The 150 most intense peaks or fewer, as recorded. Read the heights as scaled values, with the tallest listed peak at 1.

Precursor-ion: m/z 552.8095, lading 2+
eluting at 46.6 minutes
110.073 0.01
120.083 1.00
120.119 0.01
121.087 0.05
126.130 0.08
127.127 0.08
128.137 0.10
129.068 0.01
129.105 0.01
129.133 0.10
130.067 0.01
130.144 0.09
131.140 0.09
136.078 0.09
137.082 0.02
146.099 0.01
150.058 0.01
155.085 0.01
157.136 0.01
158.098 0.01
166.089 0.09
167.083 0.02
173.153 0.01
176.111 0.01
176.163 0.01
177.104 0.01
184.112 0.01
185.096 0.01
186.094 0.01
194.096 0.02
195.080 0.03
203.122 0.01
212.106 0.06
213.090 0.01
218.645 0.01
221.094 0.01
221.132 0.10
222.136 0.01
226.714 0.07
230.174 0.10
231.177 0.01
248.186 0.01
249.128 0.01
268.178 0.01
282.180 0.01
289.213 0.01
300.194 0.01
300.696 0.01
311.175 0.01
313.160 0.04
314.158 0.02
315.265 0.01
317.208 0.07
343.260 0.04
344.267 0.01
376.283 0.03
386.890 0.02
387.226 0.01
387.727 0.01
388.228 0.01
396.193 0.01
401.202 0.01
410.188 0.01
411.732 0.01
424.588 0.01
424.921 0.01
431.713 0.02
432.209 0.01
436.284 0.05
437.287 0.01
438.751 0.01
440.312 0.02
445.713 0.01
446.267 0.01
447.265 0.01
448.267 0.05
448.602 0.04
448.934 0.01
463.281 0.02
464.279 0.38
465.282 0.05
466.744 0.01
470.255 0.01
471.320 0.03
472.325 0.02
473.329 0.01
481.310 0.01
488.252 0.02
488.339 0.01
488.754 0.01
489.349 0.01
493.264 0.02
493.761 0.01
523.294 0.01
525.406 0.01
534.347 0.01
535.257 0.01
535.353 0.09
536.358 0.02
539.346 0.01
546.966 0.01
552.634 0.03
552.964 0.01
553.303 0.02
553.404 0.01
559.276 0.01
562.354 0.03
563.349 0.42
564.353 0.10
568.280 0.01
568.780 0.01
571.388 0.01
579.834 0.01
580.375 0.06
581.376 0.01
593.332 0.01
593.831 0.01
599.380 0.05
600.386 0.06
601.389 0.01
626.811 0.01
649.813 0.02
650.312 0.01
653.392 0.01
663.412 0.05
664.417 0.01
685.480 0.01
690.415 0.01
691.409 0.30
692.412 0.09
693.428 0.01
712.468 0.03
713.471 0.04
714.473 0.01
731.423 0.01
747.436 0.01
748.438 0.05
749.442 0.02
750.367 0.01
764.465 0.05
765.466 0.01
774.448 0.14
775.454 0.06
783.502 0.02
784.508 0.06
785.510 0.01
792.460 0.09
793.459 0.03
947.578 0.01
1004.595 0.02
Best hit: (tmt)-SFVQTFF
ID confidence: very strong
Other candidates: none in contention
Mass error: +17.2 ppm
Intensity explained: 69%
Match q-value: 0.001
Measured neutral mass: 1103.604 Da
Termini: one end was not made by the enzyme
Assigned peaks:
mz,ion
120.083,immonium F
563.349,b3
464.279,b2
691.409,b4
774.448,b5-H2O
564.353,b3 M+1
221.132,int TF-CO
128.137,reporter
230.174,intact tag
129.133,reporter
166.089,y1
535.353,a3
692.412,b4 M+1
131.140,reporter
130.144,reporter
792.460,b5
126.130,reporter
127.127,reporter
317.208,b1
775.454,b5-H2O M+1
436.284,a2
121.087,immonium F M+1
465.282,b2 M+1
764.465,a5
663.412,a4
313.160,y2
793.459,b5 M+1
536.358,a3 M+1
314.158,y2 M+1
765.466,a5 M+1
664.417,a4 M+1
249.128,int TF
446.267,b2-H2O
437.287,a2 M+1
222.136,int TF-CO M+1
231.177,intact tag M+1
396.193,y3-H2O
289.213,a1

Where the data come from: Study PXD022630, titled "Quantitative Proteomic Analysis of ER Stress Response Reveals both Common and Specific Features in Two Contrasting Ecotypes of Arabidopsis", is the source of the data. Sampled organism(s): Arabidopsis thaliana. Sample details: material: whole seedlings. Digestion protease: trypsin. How were the spectra acquired? On Q Exactive, using HCD.